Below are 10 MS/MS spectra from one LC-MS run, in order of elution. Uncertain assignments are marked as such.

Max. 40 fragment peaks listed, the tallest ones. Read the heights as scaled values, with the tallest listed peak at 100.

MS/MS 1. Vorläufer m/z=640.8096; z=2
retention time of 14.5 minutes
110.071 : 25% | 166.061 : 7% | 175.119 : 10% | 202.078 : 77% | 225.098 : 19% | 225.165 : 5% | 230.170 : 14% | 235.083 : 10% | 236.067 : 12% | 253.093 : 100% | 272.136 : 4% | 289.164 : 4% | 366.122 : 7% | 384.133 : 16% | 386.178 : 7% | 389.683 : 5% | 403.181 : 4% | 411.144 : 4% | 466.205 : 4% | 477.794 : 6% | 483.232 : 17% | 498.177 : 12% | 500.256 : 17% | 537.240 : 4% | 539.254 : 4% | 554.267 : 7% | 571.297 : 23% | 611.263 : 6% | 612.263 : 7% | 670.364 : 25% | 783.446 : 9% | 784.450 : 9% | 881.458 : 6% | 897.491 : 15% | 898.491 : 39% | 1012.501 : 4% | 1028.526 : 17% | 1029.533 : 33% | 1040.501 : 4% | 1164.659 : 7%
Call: DHMNLVAPNNR
Estimated probability: 99%
Formula: C52H85N19O17S
Precursor neutral mass: 1279.605 Da
Fragment ions:
- imm H, 110.071
- y1, 175.119
- a2, 225.098
- b2-H2O, 235.083
- b2, 253.093
- y2-NH3, 272.136
- y2, 289.164
- b3-H2O, 366.122
- b3, 384.133
- y3-NH3, 386.178
- y4-NH3, 483.232
- b4, 498.177
- y4, 500.256
- y5-NH3, 554.267
- y5, 571.297
- b5, 611.263
- y6, 670.364
- y7, 783.446
- y8, 897.491
- y9, 1028.526

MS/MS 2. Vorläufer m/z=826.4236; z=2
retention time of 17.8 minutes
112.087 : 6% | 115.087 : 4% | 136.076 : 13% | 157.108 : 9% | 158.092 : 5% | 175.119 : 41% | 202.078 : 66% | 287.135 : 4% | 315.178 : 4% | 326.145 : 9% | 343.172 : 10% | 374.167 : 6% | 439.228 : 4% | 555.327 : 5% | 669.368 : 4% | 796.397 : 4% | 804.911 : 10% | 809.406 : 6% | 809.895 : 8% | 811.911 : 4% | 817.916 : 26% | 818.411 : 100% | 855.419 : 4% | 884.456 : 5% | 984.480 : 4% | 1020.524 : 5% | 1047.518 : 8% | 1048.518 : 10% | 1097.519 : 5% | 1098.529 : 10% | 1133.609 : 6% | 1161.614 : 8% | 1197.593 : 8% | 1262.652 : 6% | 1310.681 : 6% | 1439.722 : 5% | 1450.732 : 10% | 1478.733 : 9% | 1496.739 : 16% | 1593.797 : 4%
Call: RGEIVNQSYLTSER
Estimated probability: 99%
Formula: C69H114N22O25
Precursor neutral mass: 1650.833 Da
Fragment ions:
- imm R-NH3, 112.087
- imm Y, 136.076
- y1-H2O, 157.108
- y1-NH3, 158.092
- y1, 175.119
- y2-NH3, 287.135
- a3, 315.178
- b3-NH3, 326.145
- b3, 343.172
- y3-NH3, 374.167
- b4-NH3, 439.228
- b5, 555.327
- b6, 669.368
- prec-NH3^2, 817.916
- y7, 855.419
- b8, 884.456
- b9, 1047.518
- b9 iso1, 1048.518
- y9, 1097.519

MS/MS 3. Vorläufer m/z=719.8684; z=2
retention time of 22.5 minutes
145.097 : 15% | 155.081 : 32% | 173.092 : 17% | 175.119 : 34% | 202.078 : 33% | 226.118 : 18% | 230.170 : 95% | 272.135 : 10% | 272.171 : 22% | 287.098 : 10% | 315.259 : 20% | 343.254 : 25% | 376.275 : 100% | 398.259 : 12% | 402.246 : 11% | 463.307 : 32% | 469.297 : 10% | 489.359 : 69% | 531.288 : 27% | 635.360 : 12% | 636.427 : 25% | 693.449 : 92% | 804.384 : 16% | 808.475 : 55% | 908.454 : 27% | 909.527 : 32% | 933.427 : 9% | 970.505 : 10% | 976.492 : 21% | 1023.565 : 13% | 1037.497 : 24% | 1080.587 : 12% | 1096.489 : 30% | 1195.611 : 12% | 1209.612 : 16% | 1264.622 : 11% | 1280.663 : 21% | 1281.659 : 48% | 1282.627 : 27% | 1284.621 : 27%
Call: (+229.16)-IYEGTN(+0.98)EINR
Estimated probability: 90%
Formula: C59[13C]4H100N15[15N]O22
Precursor neutral mass: 1437.722 Da
Fragment ions:
- y1, 175.119
- tag ion, 230.170
- y2-NH3, 272.135
- a1, 315.259
- b1, 343.254
- y3, 402.246
- y4, 531.288
- b3, 635.360
- y7, 804.384
- b6, 908.454
- y8, 933.427
- b7, 1037.497
- y9, 1096.489
- b9, 1264.622

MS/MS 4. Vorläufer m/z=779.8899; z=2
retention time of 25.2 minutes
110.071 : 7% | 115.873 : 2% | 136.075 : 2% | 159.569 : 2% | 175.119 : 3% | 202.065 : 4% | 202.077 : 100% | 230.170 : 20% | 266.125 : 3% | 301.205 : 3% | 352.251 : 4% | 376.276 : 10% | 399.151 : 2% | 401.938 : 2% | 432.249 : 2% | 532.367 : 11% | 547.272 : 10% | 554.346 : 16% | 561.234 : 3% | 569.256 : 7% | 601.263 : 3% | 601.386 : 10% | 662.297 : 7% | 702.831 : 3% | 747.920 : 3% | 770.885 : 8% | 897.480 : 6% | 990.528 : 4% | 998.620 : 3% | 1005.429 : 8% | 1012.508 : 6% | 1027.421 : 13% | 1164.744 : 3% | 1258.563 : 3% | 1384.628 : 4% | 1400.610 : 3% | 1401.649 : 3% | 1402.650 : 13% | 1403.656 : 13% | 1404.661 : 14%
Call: (+229.16)-AMDDVEDGVK(+229.16) + a sodium ion in place of a proton (+21.982 Da) (site open)
Estimated probability: 90%
Precursor neutral mass: 1557.765 Da
Fragment ions:
- tag ion, 230.170
- b1, 301.205
- y1, 376.276
- b2, 432.249
- y3, 532.367
- b3, 547.272
- b4, 662.297
- prec-H2O^2, 770.885
- y6, 897.480
- y7, 1012.508
- b7, 1027.421
- y9, 1258.563

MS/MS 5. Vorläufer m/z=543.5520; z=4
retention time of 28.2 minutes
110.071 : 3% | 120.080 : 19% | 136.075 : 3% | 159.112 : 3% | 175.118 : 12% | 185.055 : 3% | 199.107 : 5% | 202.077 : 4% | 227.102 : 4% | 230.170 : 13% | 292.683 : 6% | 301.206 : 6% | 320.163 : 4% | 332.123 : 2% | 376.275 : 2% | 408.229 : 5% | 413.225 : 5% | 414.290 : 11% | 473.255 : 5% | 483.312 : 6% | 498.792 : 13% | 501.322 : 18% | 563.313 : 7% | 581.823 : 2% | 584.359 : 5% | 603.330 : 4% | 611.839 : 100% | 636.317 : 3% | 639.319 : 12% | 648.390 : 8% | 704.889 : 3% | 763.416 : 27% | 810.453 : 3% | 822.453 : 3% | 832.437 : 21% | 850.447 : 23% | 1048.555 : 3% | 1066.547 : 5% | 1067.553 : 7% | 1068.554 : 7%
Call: (+229.16)-AISFDSVPEK(+229.16)PETHR
Estimated probability: 99%
Formula: C91[13C]8H157N23[15N]2O29
Precursor neutral mass: 2170.179 Da
Peptide ends: one end was not made by the enzyme
Fragment ions:
- imm H, 110.071
- imm F, 120.080
- y1, 175.118
- PE-CO internal, 199.107
- PE internal, 227.102
- tag ion, 230.170
- b1, 301.206
- y5^2, 320.163
- y8^3, 408.229
- y3, 413.225
- b2, 414.290
- b3-H2O, 483.312
- y6^2, 498.792
- b3, 501.322
- y7^2, 563.313
- PEK(+229.16) internal, 584.359
- y8-NH3^2, 603.330
- y8^2, 611.839
- y5, 639.319
- b4, 648.390
- y10^2, 704.889
- b5, 763.416
- PEK(+229.16)PE internal, 810.453
- a6, 822.453
- b6-H2O, 832.437
- b6, 850.447

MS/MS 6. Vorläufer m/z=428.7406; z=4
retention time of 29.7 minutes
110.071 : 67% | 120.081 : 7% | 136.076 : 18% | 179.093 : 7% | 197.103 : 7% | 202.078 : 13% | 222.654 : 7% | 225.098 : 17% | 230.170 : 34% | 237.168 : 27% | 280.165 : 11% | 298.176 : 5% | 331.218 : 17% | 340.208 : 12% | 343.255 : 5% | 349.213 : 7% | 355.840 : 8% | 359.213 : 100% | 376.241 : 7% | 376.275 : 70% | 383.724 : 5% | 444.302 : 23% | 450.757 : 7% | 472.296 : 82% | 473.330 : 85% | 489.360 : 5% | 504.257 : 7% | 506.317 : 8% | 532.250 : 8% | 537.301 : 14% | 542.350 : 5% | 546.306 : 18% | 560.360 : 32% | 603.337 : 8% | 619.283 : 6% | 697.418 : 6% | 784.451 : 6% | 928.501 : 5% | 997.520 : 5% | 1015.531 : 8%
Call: (+229.16)-EIMET(-18.01)LSHSPK(+229.16)
Estimated probability: 40%
Close rivals: (+229.16)-EIMETLS(-18.01)HSPK(+229.16) (prob. 30%); (+229.16)-EIME(-18.01)TLSHSPK(+229.16) (prob. 15%)
Positional isomers that this scan does not fully resolve.
Precursor neutral mass: 1710.933 Da
Fragment ions, taking the likeliest candidate:
- imm H, 110.071
- SH-CO internal, 197.103
- SH internal, 225.098
- tag ion, 230.170
- y2^2, 237.168
- a1, 331.218
- y4-H2O^2, 340.208
- y4^2, 349.213
- b1, 359.213
- y1, 376.275
- y5-H2O^2, 383.724
- a2, 444.302
- b2, 472.296
- y2, 473.330
- y3-H2O, 542.350
- y8-H2O^2, 546.306
- y3, 560.360
- b3, 603.337
- y4, 697.418
- y5, 784.451
- b6, 928.501
- b7-H2O, 997.520
- b7, 1015.531

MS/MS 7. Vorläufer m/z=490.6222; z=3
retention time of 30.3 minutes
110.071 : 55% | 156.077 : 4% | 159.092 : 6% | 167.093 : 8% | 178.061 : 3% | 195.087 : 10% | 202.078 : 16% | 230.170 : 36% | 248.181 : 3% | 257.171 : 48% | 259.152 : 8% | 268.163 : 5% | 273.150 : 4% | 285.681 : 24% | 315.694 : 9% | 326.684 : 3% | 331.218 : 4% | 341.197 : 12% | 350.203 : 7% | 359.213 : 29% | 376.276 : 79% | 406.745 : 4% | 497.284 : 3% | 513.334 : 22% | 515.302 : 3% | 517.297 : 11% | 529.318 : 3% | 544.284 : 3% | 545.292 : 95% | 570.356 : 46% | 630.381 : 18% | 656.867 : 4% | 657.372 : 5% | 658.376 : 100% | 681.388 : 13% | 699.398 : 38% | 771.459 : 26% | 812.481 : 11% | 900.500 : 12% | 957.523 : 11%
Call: (+229.16)-EWIIEGHK(+229.16)
Estimated probability: 99%
Formula: C63[13C]8H110N14[15N]2O17
Precursor neutral mass: 1468.845 Da
Peptide ends: one end was not made by the enzyme
Fragment ions:
- imm H, 110.071
- imm W, 159.092
- GH-CO internal, 167.093
- GH internal, 195.087
- tag ion, 230.170
- y2^2, 257.171
- y3^2, 285.681
- a1, 331.218
- y4-H2O^2, 341.197
- y4^2, 350.203
- b1, 359.213
- y1, 376.276
- y5^2, 406.745
- y2, 513.334
- a2, 517.297
- b2, 545.292
- y3, 570.356
- a3, 630.381
- b3, 658.376
- y4-H2O, 681.388
- y4, 699.398
- b4, 771.459
- y5, 812.481
- b5, 900.500
- b6, 957.523

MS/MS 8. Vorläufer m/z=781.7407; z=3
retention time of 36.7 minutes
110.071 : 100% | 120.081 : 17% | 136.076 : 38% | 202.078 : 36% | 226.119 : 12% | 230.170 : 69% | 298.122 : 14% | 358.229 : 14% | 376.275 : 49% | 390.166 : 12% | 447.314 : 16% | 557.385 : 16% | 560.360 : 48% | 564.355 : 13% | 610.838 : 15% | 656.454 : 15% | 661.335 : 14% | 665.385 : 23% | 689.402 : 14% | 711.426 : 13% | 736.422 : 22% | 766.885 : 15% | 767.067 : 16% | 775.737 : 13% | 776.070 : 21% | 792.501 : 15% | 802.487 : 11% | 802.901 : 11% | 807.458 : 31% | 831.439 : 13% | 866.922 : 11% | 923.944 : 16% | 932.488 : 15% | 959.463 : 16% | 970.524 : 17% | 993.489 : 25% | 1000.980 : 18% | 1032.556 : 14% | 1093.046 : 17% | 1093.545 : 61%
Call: (+229.16)-QSSEIYGETATTLFSTK(+229.16) and a sodium ion in place of a proton (+21.982 Da), position not fixed by the fragments
Estimated probability: 40%
Close rivals: something else (prob. 60%)
Precursor neutral mass: 2342.200 Da
Fragment ions:
- imm F, 120.081
- imm Y, 136.076
- tag ion, 230.170
- b1, 358.229
- y1, 376.275
- y3, 564.355
- b4, 661.335
- y4, 711.426
- prec-H2O^3, 775.737
- prec-NH3^3, 776.070
- y16^2, 993.489

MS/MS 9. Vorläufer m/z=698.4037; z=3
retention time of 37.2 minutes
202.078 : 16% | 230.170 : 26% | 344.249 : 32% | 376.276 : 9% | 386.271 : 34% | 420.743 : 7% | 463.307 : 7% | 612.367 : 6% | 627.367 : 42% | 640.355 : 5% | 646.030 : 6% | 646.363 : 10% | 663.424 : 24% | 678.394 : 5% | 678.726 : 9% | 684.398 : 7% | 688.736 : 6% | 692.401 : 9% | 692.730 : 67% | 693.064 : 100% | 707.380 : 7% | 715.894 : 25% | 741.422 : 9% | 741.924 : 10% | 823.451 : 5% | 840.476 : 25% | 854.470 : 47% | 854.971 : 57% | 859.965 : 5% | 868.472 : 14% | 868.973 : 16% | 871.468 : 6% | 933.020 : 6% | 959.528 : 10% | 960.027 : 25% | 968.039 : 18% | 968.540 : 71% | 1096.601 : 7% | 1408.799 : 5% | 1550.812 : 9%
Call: (+229.16)-RPELDAVLVADSISK(+229.16) plus a sodium ion in place of a proton (+21.982 Da), site not determined
Estimated probability: 90%
Precursor neutral mass: 2092.189 Da
Fragment ions:
- tag ion, 230.170
- y1, 376.276
- b1, 386.271
- b5^2, 420.743
- y2, 463.307
- b3, 612.367
- y10^2, 627.367
- y4, 663.424
- prec-H2O^3, 692.401
- prec-NH3^3, 692.730
- prec-NH3^3 iso1, 693.064
- b11-NH3^2, 707.380
- b11^2, 715.894
- y12^2, 741.422
- y12^2 iso1, 741.924
- b5-NH3, 823.451
- b5, 840.476
- y14^2, 854.470
- y14^2 iso1, 854.971
- y6, 871.468

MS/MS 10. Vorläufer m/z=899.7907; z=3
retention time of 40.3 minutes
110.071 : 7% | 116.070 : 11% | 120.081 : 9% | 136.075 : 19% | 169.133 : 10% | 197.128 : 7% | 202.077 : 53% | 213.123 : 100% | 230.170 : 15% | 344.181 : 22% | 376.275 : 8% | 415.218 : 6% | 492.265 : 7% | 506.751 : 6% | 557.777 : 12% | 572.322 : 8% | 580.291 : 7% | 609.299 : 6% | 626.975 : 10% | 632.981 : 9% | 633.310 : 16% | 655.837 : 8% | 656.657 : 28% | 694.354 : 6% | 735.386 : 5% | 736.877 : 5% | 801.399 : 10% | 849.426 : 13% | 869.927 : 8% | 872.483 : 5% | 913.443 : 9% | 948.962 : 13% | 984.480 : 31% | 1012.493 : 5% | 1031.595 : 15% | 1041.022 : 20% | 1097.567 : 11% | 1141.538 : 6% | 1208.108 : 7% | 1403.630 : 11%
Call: (+229.16)-FDMSEFK(+229.16)EEHSAALLYGAPP
Estimated probability: 99%
Formula: C118[13C]8H187N25[15N]2O36S
Precursor neutral mass: 2696.350 Da
Peptide ends: one end was not made by the enzyme
Fragment ions:
- imm H, 110.071
- y1, 116.070
- imm F, 120.081
- imm Y, 136.075
- y2, 213.123
- tag ion, 230.170
- b2, 492.265
- b8^2, 736.877
- b9^2, 801.399
- b10^2, 869.927
- y9, 872.483
- b11^2, 913.443
- b12^2, 948.962
- b13^2, 984.480
- b14^2, 1041.022
- b15^2, 1097.567

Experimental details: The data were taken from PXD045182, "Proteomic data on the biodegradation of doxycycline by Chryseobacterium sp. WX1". Species sampled: Chryseobacterium sp. P567. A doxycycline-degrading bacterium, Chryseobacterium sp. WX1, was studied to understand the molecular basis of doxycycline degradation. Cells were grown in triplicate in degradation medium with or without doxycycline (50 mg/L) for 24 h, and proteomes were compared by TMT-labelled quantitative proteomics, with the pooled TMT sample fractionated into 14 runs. Sample conditions: strain: WX1; material: cells; time: 24 h; medium: doxycycline degradation medium. Peptides were generated by digestion with trypsin. For these measurements the instrument was Orbitrap Exploris 480 and fragmentation was done by HCD.